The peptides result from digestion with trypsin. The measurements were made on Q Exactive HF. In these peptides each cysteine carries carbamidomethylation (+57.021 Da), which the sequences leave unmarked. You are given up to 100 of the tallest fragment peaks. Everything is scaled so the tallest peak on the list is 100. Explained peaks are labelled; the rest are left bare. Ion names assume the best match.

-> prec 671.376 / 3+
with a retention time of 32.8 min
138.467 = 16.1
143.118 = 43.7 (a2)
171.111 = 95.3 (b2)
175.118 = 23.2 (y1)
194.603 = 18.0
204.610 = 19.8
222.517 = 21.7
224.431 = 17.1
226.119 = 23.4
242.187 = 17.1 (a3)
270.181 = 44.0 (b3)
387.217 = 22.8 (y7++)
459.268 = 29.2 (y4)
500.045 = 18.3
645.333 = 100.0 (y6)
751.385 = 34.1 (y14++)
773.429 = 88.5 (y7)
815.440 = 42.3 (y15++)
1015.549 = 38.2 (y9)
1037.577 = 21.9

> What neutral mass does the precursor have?
2011.106 Da; that is (m/z − 1.00728) times 3.

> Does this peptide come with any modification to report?
Nope.

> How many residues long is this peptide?
Peptide length = 19 residues.

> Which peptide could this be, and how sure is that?
#1 AVVLKGSNDLEIKGEGNIR	99%